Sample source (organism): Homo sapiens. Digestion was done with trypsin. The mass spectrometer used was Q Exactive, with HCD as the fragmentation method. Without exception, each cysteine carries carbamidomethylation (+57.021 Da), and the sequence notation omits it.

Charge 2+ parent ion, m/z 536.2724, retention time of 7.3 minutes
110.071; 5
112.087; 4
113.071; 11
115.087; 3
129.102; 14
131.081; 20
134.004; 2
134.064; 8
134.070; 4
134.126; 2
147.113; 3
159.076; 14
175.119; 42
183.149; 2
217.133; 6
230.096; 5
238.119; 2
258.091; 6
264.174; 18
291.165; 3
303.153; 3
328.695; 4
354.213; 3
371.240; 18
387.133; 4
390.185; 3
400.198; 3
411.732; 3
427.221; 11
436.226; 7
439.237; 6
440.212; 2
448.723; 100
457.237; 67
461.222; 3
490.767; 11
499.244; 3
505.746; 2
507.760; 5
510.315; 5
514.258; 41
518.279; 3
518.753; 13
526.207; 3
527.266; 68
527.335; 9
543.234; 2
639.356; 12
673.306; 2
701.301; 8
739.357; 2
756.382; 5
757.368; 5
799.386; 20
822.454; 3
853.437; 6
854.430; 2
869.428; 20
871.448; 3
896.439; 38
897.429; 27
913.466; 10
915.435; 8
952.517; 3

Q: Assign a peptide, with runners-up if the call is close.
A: GTPCERPVR
How sure: very high

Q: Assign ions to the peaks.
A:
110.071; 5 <?>
112.087; 4 <immonium R-NH3>
113.071; 11 <?>
115.087; 3 <?>
129.102; 14 <?>
131.081; 20 <a2>
134.004; 2 <?>
134.064; 8 <?>
134.070; 4 <?>
134.126; 2 <?>
147.113; 3 <?>
159.076; 14 <b2>
175.119; 42 <y1>
183.149; 2 <?>
217.133; 6 <?>
230.096; 5 <internal-PC-CO>
238.119; 2 <b3-H2O>
258.091; 6 <internal-PC>
264.174; 18 <y4(2+)>
291.165; 3 <?>
303.153; 3 <?>
328.695; 4 <y5(2+)>
354.213; 3 <y3-NH3>
371.240; 18 <y3>
387.133; 4 <internal-PCE>
390.185; 3 <?>
400.198; 3 <y6-NH3(2+)>
411.732; 3 <?>
427.221; 11 <?>
436.226; 7 <?>
439.237; 6 <?>
440.212; 2 <b8-H2O(2+)>
448.723; 100 <y7-NH3(2+)>
457.237; 67 <y7(2+)>
461.222; 3 <?>
490.767; 11 <?>
499.244; 3 <y8-NH3(2+)>
505.746; 2 <?>
507.760; 5 <y8(2+)>
510.315; 5 <y4-NH3>
514.258; 41 <?>
518.279; 3 <?>
518.753; 13 <?>
526.207; 3 <?>
527.266; 68 <precursor-H2O(2+)>
527.335; 9 <?>
543.234; 2 <internal-PCER>
639.356; 12 <y5-NH3>
673.306; 2 <a6>
701.301; 8 <b6>
739.357; 2 <internal-PCERPV>
756.382; 5 <?>
757.368; 5 <?>
799.386; 20 <y6-NH3>
822.454; 3 <?>
853.437; 6 <?>
854.430; 2 <?>
869.428; 20 <a8>
871.448; 3 <?>
896.439; 38 <y7-NH3>
897.429; 27 <b8>
913.466; 10 <y7>
915.435; 8 <?>
952.517; 3 <?>

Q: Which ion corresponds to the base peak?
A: It is y7-NH3(2+) at m/z 448.723: the last 7 residues (PCERPVR), charge 2+ after loss of ammonia.

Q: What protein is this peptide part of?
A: Choline-phosphate cytidylyltransferase A (PCYT1A, P49585), residues 70 to 78.

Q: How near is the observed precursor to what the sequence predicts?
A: From the calculated m/z, 536.2718, an error of +1.1 ppm follows.

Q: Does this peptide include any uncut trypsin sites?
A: Count: 0.